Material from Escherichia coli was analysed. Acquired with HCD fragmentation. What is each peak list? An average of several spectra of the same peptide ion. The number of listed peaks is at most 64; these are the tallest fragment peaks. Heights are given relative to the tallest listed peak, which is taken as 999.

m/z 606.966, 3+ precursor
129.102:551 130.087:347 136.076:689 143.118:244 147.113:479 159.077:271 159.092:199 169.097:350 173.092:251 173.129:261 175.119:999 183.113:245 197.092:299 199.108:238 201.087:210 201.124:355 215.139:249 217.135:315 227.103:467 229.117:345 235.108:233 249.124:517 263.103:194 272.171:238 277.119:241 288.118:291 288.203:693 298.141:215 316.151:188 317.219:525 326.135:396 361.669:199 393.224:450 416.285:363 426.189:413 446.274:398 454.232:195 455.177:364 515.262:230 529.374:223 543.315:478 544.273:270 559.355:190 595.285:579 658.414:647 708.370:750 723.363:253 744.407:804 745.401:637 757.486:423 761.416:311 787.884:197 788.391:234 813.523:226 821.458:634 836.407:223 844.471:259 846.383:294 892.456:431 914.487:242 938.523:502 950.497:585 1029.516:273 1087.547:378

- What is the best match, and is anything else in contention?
  1. FPEVQMHEILSDFAR	99%

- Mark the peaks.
  y1 175.119
a2 217.135
y5 2+ 298.141
internal LSD 316.151
y3 393.224
b7-H2O 2+ 426.189
internal PEVQ 454.232
y9 2+ 544.273
y5 595.285
y6 708.370
y12 2+ 723.363
y13 2+ 787.884
y13 2+ iso1 788.391
y7 821.458
y14 2+ 836.407
y8 950.497
y9 1087.547

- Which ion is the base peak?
  Peak m/z 175.119 -> y1: the last residue (R), charge 1+.

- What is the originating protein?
  Serine/threonine-protein kinase toxin HipA (hipA, P23874), residues 383 to 397.

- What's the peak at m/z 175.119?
  The identity of the m/z 175.119 peak is y1: the last residue (R), charge 1+.